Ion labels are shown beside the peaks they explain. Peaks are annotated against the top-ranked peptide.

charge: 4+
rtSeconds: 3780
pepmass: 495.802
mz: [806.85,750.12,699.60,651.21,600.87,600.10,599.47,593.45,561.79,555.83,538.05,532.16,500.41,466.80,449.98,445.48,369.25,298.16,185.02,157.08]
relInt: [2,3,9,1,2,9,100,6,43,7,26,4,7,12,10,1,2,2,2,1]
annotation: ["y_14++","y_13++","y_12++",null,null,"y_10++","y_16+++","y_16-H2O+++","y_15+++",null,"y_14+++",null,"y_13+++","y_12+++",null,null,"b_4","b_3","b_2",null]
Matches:
* ALLALTPTLEKLQEVKGR [90%]
Bonds covered: 6 of 17
Protein match: hexokinase (HK3, A0A8V0Y5M6)
Location: 162-179
Protein's organism: Gallus gallus
Order not shown by the fragments: A1-L2, P7-T8, L9-R18

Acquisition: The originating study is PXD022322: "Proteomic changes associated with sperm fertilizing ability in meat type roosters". Organism(s): Gallus gallus. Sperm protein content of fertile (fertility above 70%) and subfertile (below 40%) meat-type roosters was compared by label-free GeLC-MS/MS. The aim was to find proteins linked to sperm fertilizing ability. Conditions of this sample: material: spermatozoa. The digesting enzyme was trypsin. Acquisition instrument: LTQ Orbitrap Velos. Fragment masses are of low resolution, good to about 0.5 m/z.